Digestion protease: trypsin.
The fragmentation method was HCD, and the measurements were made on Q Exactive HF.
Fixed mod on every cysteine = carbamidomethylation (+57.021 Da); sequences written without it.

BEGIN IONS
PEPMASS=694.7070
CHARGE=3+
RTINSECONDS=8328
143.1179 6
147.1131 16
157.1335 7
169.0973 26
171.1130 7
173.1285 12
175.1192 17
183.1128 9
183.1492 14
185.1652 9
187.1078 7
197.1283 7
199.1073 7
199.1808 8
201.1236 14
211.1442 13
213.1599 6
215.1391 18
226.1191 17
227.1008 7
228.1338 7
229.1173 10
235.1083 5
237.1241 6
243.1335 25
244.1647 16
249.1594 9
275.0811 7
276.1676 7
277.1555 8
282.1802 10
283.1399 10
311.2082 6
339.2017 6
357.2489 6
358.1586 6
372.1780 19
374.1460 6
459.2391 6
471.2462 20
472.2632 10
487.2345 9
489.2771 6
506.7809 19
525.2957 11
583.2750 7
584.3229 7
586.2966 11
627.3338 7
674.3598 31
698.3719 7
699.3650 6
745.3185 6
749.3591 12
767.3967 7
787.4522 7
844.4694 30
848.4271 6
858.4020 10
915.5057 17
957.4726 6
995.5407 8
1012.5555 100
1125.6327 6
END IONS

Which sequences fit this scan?
IEEVIGGCVLPAGLGQNVTR, probability 99%

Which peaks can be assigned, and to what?
175.1192 is y1, 276.1676 is y2, 489.2771 is y4, 674.3598 is y6, 787.4522 is y7, 844.4694 is y8, 915.5057 is y9, 1012.5555 is y10, 506.7809 is y10++, 1125.6327 is y11, 243.1335 is b2, 372.1780 is b3, 471.2462 is b4, 584.3229 is b5, 698.3719 is b7, 858.4020 is b8, 957.4726 is b9, 995.5407 is y10-NH3, 215.1391 is a2, 143.1179 is internal IG-CO, 169.0973 is internal PA, 171.1130 is internal IG, 173.1285 is internal VT-CO, 183.1128 is internal VT-H2O, 183.1492 is internal LP-CO, 185.1652 is internal VI-CO, 201.1236 is internal VT, 211.1442 is internal LP, 213.1599 is internal VI, 226.1191 is internal PAG, 228.1338 is internal IGG, 229.1173 is internal EV, 275.0811 is internal GGC, 282.1802 is internal LPA, 339.2017 is internal LPAG, 358.1586 is internal EEV

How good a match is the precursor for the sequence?
With a calculated m/z of 694.7053, the error comes to +2.5 ppm.

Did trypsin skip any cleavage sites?
No missed sites.